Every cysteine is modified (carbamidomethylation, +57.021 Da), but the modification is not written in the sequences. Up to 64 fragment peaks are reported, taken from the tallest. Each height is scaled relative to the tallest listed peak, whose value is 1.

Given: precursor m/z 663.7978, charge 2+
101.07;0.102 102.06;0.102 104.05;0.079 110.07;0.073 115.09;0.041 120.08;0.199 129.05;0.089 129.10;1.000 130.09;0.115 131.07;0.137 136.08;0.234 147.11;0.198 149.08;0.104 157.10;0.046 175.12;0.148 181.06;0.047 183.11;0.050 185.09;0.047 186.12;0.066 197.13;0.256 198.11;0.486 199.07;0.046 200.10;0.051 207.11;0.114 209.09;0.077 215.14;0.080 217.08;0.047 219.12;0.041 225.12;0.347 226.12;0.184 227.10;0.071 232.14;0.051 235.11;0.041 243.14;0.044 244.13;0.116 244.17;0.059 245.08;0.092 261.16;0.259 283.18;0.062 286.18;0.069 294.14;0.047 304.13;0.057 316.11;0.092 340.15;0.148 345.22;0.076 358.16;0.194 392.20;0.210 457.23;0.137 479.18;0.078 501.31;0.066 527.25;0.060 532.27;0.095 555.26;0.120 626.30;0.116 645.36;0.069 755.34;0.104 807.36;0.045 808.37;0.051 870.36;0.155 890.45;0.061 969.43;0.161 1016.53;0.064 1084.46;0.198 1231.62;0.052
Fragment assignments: 147.11 y(1) +K; 261.16 y(2) +N; 392.20 y(3) +M; 555.26 y(4) +Y; 626.30 y(5) +A; 755.34 y(6) +E; 870.36 y(7) +D; 969.43 y(8) +V; 1084.46 y(9) +D; 358.16 b(2) +K[+114.0317]D; 457.23 b(3) +V; 129.10 y(1)-H2O; 130.09 y(1)-NH3; 243.14 y(2)-H2O; 244.13 y(2)-NH3; 340.15 b(2)-H2O; 215.14 a(1); 316.11 internal DEA; 479.18 internal DEAY; 102.06 imm E; 104.05 imm M; 136.08 imm Y
Matches:
- K[+114.0317]DVDEAYMNK [0.90]
Modifications: glutarylation on K1
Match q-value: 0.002
Species: Mus musculus
Stretches of unproven order: none

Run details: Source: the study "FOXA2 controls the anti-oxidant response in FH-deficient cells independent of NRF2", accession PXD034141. The sample was prepared from Mus musculus. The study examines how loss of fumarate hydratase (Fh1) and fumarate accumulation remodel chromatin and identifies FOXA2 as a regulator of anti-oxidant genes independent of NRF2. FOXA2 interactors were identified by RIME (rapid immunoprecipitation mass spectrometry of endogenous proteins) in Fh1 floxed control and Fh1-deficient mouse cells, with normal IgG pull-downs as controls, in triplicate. Recorded for this sample: strain: Fh1-/- clone 1 cell line; material: cells; genotype: Fh1 knockout; time: 48 hours culture; extract: RIME immunoprecipitation, on-bead tryptic digest. Enzymatic digestion was performed using trypsin. Note that the data were acquired on Q Exactive HF with HCD fragmentation.